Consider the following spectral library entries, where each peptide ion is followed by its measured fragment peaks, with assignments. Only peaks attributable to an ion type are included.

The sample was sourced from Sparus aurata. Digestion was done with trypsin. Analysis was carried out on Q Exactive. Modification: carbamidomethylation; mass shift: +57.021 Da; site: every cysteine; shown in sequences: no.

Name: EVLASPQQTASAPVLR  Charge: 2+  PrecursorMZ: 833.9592
159.076	5	internal AS
175.118	9	y1
185.091	4	internal SP
185.127	6	internal LA
201.122	43	a2
211.107	5	b2-H2O
213.158	4	internal VL
226.117	18	internal PQ
229.117	59	b2
254.149	8	internal LAS-H2O
272.159	10	internal LAS
288.201	4	y2
324.190	21	b3-H2O
342.201	22	b3
354.176	12	internal PQQ
395.227	6	b4-H2O
413.237	9	b4
467.295	3	y4-NH3
472.273	4	a5
482.259	11	b5-H2O
484.322	24	y4
500.269	5	b5
555.359	10	y5
575.318	4	y11-H2O 2+
575.814	9	y11-NH3 2+
584.325	31	y11 2+
618.834	3	y12-H2O 2+
627.840	8	y12 2+
642.390	19	y6
713.426	22	y7
814.474	25	y8
925.510	4	y9-NH3
942.532	27	y9
1070.592	7	y10
1150.621	6	y11-NH3
1167.642	100	y11
1254.675	39	y12
1325.714	17	y13
1438.790	5	y14
Conf.: 99%

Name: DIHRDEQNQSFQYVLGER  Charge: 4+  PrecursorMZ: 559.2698
158.092	6	y1-NH3
171.112	7	internal LG
175.118	32	y1
187.070	5	internal GE
201.122	26	a2
207.112	7	internal SF-CO
229.117	5	b2
235.106	5	internal SF
243.107	6	internal QN
276.132	5	internal FQ
344.155	9	y3-NH3
361.180	48	y3
457.237	8	y4-NH3
474.264	100	y4
504.725	16	b8 2+
568.754	35	b9 2+
573.333	40	y5
603.265	48	b10-H2O 2+
612.270	41	b10 2+
676.799	18	b11-H2O 2+
685.803	12	b11 2+
736.394	42	y6
741.320	6	b12-NH3 2+
749.833	22	b12 2+
766.341	6	b6
831.363	6	b13 2+
847.426	6	y7-NH3
864.455	8	y7
894.401	11	b7
1008.444	11	b8
1136.502	8	b9
1223.535	5	b10
1370.599	5	b11
Conf.: 99%